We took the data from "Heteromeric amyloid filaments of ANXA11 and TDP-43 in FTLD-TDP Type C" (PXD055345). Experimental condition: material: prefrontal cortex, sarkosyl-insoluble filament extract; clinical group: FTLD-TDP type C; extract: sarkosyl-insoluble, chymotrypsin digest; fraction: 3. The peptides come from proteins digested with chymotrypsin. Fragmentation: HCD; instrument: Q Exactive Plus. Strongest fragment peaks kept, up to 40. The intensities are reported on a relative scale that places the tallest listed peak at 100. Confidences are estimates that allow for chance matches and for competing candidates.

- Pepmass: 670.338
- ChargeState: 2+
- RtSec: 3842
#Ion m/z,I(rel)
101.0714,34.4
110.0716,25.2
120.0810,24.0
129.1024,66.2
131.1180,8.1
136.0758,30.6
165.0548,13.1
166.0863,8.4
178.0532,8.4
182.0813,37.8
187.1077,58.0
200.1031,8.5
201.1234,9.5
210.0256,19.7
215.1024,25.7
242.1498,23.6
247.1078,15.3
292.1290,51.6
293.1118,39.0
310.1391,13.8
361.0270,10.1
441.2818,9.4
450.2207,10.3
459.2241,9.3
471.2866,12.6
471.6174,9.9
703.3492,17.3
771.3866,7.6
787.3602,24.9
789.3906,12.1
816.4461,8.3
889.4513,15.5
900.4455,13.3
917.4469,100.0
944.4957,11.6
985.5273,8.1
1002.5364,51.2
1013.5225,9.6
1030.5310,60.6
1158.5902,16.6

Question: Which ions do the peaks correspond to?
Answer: [(182.0813, "y1 +Y"), (310.1391, "y2 +Q"), (215.1024, "b2 +DV"), (789.3906, "b7"), (917.4469, "b8 +Q"), (459.2241, "b8^2+"), (1030.5310, "b9 +L"), (1158.5902, "b10 +Q"), (292.1290, "y2-H2O"), (293.1118, "y2-NH3"), (450.2207, "b8-H2O^2+"), (187.1077, "a2"), (889.4513, "a8"), (1002.5364, "a9"), (242.1498, "QL internal"), (101.0714, "Q immonium"), (136.0758, "Y immonium")]

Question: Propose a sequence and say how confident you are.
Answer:
1) DVGPRYTQLQY [very high]